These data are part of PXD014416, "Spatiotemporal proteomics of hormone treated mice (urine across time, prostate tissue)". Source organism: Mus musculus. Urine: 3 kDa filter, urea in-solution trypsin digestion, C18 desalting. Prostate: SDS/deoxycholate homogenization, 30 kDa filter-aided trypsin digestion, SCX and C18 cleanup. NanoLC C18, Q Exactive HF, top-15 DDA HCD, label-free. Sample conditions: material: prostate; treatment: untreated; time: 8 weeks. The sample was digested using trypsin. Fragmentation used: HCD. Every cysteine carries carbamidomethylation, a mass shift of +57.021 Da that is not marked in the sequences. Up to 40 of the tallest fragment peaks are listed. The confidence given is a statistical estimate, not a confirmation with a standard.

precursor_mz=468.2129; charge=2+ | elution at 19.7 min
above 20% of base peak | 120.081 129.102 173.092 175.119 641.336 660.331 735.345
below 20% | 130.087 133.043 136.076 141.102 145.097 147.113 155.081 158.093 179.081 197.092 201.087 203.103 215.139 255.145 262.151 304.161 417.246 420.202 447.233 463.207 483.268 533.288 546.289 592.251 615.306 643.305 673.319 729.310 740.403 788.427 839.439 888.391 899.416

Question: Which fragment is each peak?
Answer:
175.119 → y1 +R
420.202 → y3 +MN
533.288 → y4 +I
735.345 → y6 +SD
201.087 → b2 +AE
158.093 → y1-17
173.092 → a2

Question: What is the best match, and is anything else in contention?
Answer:
  AESDIMNR (0.90)

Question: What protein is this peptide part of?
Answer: Potassium-transporting ATPase alpha chain 2 (Atp12a, Q9Z1W8), residues 838 to 845.

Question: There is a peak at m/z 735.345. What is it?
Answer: Ion: y6. m/z: 735.345. Corresponds to the last 6 residues (SDIMNR), charge 1+.

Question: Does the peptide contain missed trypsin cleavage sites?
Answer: Missed cleavages: none.